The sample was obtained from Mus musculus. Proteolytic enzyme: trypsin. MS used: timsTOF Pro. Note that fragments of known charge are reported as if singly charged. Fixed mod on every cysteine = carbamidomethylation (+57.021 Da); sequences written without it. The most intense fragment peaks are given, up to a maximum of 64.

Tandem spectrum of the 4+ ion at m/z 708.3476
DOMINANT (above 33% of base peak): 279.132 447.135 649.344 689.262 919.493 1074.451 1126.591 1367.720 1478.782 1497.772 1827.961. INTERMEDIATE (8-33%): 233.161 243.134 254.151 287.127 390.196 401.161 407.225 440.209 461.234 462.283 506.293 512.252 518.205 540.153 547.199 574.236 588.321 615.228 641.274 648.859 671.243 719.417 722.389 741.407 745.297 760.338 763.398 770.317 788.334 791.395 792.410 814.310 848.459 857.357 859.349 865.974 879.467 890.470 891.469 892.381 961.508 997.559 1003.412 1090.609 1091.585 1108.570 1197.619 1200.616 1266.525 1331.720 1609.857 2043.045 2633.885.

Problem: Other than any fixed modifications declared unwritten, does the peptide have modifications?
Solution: No, nothing to report.

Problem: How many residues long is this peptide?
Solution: Length: 25 residues.

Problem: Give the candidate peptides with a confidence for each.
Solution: LESEDDVSQAFLEAVAEEKPHVKPY (confident)

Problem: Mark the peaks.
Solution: {"279.132": "y2", "407.225": "y3", "506.293": "y4", "997.559": "y8", "1126.591": "y9", "1197.619": "y10", "648.859": "y11++", "1367.720": "y12", "1609.857": "y14", "1827.961": "y16", "2043.045": "y18", "791.395": "y21+++", "243.134": "b2", "574.236": "b5", "689.262": "b6", "788.334": "b7", "1003.412": "b9", "1074.451": "b10", "390.196": "y3-NH3", "1108.570": "y9-H2O", "1478.782": "y13-H2O", "671.243": "b6-H2O", "770.317": "b7-H2O", "857.357": "b8-H2O", "760.338": "a7", "447.135": "int SEDD", "462.283": "int KPHV"}

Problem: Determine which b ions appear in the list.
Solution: b2, b5, b6, b7, b9 and b10.

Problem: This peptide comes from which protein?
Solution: Myosin light chain kinase, smooth muscle (Mylk, Q6PDN3), residues 1808 to 1832; number of other genes with the same peptide: 1.

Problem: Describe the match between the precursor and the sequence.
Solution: Computed m/z 708.3500, giving -3.4 ppm error.